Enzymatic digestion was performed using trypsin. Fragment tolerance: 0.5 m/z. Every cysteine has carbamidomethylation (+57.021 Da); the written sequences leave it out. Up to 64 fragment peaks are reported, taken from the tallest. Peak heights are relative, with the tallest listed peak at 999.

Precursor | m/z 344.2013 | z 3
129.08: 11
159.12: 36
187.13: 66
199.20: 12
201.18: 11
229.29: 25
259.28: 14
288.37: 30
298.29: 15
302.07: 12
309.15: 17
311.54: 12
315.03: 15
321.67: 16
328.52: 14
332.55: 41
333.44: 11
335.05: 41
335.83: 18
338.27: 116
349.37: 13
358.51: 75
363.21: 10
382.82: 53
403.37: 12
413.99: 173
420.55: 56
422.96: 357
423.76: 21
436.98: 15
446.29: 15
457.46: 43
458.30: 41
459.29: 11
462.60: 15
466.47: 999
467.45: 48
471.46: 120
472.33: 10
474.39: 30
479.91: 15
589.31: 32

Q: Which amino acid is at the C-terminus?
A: Arginine, symbol R.

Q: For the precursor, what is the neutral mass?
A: The m/z less the proton mass (1.00728), all multiplied by 3, is 1029.582 Da.

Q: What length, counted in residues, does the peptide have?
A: 9 residues long.

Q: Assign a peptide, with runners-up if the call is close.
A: VSELKGEIR
Assignment confidence: 0.98
Runners-up: -

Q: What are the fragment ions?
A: y8++ (466.47), y7++ (422.96), y7-H2O++ (413.99), p-H2O+++ (338.27), y6++ (358.51), b2 (187.13), a2 (159.12), y4 (474.39)

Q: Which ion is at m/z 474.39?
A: The identity of the m/z 474.39 peak is y4: the last 4 residues (GEIR), charge 1+.

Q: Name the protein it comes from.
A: Methenyltetrahydrofolate synthase domain-containing protein (CGI_10014726, K1QRL6), residues 442 to 450 (not unique: other genes encoding it, 8).

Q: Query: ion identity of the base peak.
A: m/z 466.47 corresponds to y8++, i.e. the last 8 residues (SELKGEIR), charge 2+.